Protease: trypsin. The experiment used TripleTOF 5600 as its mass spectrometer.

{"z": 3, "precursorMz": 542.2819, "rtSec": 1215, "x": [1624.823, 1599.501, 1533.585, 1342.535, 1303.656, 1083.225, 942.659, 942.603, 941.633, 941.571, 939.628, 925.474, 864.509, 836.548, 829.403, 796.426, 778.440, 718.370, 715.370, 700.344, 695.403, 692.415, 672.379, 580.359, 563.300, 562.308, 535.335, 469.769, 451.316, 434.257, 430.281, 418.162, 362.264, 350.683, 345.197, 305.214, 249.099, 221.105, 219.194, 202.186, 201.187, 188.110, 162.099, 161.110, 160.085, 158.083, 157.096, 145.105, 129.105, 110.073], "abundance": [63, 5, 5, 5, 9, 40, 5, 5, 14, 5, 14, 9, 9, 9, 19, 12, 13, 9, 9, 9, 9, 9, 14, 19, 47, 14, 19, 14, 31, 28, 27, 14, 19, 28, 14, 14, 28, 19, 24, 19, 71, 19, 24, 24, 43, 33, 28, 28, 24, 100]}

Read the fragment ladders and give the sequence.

Taking the precursor at m/z 542.2819 with its charge of 3+, we get a neutral mass of 1623.824 Da.

y series, C-terminal end first, starting from the mass of water plus a proton (19.018):
y1 451.316: +432.298 = K(+304.21)
y2 580.359: +129.043 = E
y4 796.426: +216.067 = a gap (could be D + T, or E + S, in either order)
y5 925.474: +129.048 = E
Delta (MH+ - last y): 699.36 = an unassigned stretch

b ladder as read from the N-terminus, with a proton (1.007) as the base:
b1 434.257: +433.250 = E with the terminal +304.21
b2 563.300: +129.043 = E
b3 700.344: +137.044 = H
b4 829.403: +129.059 = E

Sequence with mass gaps: (itraq8)-EEHE<216.067>EK(itraq8).

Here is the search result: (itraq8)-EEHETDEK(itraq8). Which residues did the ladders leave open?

216.067: TD, 216.075 by calculation
Whole peptide: calculated 1623.820 Da, measured 1623.824.

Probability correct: 99%
Peak assignments: 451.316 [y1], 580.359 [y2], 796.426 [y4], 925.474 [y5], 434.257 [b1], 563.300 [b2], 700.344 [b3], 350.683 [b3++], 829.403 [b4], 778.440 [y4-H2O], 1624.823 [p], 110.073 [imm H], 305.214 [tag ion]